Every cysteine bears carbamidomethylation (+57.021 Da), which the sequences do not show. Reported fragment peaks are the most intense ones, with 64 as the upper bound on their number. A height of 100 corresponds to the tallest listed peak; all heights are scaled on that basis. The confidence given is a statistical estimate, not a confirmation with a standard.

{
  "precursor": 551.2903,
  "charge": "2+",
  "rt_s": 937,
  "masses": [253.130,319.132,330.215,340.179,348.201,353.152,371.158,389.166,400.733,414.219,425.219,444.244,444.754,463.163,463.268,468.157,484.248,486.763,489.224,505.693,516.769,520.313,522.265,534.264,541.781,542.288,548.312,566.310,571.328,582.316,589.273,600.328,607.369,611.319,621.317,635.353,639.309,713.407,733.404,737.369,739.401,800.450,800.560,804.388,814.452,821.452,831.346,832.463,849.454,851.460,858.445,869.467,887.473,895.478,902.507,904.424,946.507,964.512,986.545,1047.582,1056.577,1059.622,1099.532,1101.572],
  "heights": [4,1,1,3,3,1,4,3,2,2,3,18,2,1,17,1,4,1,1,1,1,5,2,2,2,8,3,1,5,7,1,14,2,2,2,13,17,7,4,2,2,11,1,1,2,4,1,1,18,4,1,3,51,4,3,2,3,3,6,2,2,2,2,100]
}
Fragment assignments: 253.130 [y2 +PH], 463.268 [y4 +PL], 600.328 [y5 +H], 713.407 [y6 +I], 800.450 [y7 +S], 887.473 [y8 +S], 444.244 [y8(2+)], 986.545 [y9 +V], 389.166 [b4], 639.309 [b6 +IH], 849.454 [b8 +PL], 425.219 [b8(2+)], 946.507 [b9 +P], 869.467 [y8-H2O], 371.158 [b4-H2O], 484.248 [b5-H2O], 611.319 [a6], 821.452 [a8], 542.288 [precursor-H2O(2+)], 1101.572 [precursor]
Call: DVSSIHPLPH (confidence 99%)
PTMs: none
Explained intensity: 74%
Bond coverage: 8 of 9
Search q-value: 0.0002
Precursor neutral mass: 1100.566 Da
Order taken from the database: P7-L8

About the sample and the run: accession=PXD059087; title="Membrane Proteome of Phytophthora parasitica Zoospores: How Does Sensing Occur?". The sample was taken from Phytophthora nicotianae. Experimental condition: material: zoospore flagella membrane fraction; time: zoospore stage; medium: V8 liquid medium, then 2% water agar for 7 days, zoospores released in water; extract: membrane-enriched (Mem-PER), SDS-PAGE gel band in-gel tryptic digest. The enzyme used for digestion was trypsin. Instrument: timsTOF Pro.